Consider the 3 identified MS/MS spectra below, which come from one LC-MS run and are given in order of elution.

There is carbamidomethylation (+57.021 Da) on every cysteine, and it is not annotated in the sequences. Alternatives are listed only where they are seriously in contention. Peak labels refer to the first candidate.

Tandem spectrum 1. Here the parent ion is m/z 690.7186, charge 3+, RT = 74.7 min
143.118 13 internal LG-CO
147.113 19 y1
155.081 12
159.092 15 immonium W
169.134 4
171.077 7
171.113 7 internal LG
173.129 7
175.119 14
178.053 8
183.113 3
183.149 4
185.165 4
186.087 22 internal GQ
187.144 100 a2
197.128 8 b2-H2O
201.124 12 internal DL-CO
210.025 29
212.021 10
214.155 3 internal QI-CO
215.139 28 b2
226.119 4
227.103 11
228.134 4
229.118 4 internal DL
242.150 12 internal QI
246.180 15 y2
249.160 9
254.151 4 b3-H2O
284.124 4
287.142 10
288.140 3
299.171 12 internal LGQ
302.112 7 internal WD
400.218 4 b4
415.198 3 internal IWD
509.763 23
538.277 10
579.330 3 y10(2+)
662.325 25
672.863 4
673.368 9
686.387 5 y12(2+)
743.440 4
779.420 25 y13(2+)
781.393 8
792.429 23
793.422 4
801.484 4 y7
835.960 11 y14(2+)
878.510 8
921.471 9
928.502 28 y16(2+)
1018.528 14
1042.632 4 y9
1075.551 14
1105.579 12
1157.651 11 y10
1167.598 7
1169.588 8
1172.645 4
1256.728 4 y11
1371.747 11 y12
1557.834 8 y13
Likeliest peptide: TLGQIWDVDLQKNEAIVK
How sure: highly likely, 90%
Chemical formula: C93H152N24O29
From protein: Cytoplasmic dynein 1 heavy chain 1 (DYNC1H1, Q14204)
Protein's organism: Homo sapiens

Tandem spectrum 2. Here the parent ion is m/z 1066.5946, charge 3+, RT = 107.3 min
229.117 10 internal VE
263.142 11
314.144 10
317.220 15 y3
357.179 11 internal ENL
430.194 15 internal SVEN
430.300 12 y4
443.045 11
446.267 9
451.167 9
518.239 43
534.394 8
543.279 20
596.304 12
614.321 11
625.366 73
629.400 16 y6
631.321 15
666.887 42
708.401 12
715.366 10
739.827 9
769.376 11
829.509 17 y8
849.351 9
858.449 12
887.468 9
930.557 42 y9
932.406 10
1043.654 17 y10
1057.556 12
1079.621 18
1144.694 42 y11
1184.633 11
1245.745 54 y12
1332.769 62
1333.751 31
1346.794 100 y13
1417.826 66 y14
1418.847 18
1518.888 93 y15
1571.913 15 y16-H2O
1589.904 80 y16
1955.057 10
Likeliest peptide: [Acetyl]-LDRLLWARSVENLATATTTLTSLAQLLGK
How sure: highly likely, 90%
Chemical formula: C142H241N39O44
From protein: GPI-anchor transamidase component PIGS (PIGS, Q96S52)
Protein's organism: Homo sapiens

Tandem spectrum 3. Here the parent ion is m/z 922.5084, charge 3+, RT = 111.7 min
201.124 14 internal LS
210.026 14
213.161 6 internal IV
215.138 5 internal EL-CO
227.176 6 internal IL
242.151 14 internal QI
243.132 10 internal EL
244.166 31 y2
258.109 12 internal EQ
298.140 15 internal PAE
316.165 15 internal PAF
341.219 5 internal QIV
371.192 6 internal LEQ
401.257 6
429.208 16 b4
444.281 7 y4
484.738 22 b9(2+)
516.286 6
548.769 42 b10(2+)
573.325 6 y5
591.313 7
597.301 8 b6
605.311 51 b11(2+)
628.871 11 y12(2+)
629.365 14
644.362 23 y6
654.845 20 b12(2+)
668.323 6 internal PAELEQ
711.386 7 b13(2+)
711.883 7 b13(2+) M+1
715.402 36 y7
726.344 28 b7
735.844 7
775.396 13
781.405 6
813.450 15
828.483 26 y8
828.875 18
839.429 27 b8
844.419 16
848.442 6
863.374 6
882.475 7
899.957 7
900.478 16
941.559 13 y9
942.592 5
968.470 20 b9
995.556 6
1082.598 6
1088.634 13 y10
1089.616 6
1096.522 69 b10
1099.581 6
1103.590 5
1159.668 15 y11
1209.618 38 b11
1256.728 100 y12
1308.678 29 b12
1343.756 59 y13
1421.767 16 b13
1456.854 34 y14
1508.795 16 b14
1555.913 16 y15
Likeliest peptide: KNADPAELEQIVLSPAFILAAESLPK picked at isotope +1
How sure: highly likely, 90%
Chemical formula: C126H206N30O39
From protein: Collagen alpha-3(VI) chain (COL6A3, P12111)
Protein's organism: Homo sapiens

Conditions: Sample: Homo sapiens. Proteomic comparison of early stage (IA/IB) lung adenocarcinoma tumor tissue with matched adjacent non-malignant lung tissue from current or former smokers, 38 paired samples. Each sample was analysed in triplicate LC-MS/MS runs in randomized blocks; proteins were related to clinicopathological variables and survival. Sample conditions: material: lung tissue; clinical group: lung adenocarcinoma tumor; method: nanoLC-MS/MS, Q Exactive Plus, data-dependent, label-free. Spectra were acquired by HCD fragmentation.